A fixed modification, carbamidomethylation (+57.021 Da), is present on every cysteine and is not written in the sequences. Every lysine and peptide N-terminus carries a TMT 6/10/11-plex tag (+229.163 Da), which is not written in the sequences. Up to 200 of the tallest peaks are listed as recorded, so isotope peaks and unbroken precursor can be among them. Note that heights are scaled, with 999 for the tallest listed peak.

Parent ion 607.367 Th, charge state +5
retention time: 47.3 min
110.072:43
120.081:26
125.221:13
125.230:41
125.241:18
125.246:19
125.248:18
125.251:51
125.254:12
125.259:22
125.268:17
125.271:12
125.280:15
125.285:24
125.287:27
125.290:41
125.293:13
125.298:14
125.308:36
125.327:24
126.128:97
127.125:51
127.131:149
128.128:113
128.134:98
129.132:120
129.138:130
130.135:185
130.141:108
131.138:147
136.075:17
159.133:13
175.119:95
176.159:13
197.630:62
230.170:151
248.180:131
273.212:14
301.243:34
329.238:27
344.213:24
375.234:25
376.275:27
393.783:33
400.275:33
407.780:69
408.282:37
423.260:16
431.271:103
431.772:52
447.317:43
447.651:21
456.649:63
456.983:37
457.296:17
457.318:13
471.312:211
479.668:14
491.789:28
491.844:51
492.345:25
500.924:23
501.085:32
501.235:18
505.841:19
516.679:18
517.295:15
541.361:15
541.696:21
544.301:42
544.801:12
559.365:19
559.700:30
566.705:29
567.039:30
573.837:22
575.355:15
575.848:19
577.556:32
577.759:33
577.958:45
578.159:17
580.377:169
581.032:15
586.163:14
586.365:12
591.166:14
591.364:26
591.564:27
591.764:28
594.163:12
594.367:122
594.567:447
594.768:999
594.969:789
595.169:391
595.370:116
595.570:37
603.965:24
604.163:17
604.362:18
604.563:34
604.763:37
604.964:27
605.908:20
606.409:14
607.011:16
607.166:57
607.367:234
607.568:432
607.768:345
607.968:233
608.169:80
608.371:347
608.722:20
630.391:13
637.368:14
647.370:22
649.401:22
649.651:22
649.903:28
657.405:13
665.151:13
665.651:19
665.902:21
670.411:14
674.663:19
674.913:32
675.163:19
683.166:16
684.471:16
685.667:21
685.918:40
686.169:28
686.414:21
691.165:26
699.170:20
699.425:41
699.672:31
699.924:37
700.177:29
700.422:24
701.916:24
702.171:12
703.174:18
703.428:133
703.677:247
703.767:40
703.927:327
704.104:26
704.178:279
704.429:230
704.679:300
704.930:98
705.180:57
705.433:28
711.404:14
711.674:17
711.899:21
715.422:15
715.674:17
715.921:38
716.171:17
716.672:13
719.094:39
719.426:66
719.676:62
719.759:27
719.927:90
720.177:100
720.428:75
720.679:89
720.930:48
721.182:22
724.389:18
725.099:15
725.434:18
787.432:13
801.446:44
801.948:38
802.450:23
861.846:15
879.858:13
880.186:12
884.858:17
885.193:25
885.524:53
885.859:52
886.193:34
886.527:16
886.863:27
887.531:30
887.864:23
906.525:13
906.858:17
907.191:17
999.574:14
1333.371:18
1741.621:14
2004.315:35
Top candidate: NLKPVKPM(ox)QFLGDKETVR
Confidence in the match: likely
Neutral mass: 3031.799 Da
Fragment ions: 120.081 is imm(F), 126.128 is reporter ion, 127.125 is reporter ion, 127.131 is reporter ion, 128.128 is reporter ion, 128.134 is reporter ion, 129.132 is reporter ion, 129.138 is reporter ion, 130.135 is reporter ion, 130.141 is reporter ion, 131.138 is reporter ion, 175.119 is y1, 230.170 is cleaved tag, 344.213 is b1, 375.234 is y3, 407.780 is b3++, 408.282 is b3++ 13C, 431.271 is y5++, 431.772 is y5++ 13C, 456.649 is b6+++, 456.983 is b6+++ 13C, 457.296 is b2, 457.318 is b6+++ 13C2, 505.841 is b5++, 517.295 is y7++, 573.837 is y8++, 594.567 is precursor-CH4SO^5, 594.768 is precursor-CH4SO^5 13C, 594.969 is precursor-CH4SO^5 13C2, 595.169 is precursor-CH4SO^5 13C3, 603.965 is precursor-NH3^5, 604.163 is precursor-NH3^5 13C, 604.362 is precursor-NH3^5 13C2, 604.563 is precursor-NH3^5 13C3, 607.367 is precursor^5, 607.568 is precursor^5 13C, 607.768 is precursor^5 13C2, 607.968 is precursor^5 13C3, 647.370 is y9++, 684.471 is b6++, 711.404 is y10++, 711.899 is y10++ 13C

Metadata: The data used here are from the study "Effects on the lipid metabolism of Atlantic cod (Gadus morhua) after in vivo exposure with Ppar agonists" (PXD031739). The material is from Gadus morhua. The sample: material: liver. Enzyme: trypsin. Instrument used: Q Exactive. Fragmentation used: HCD.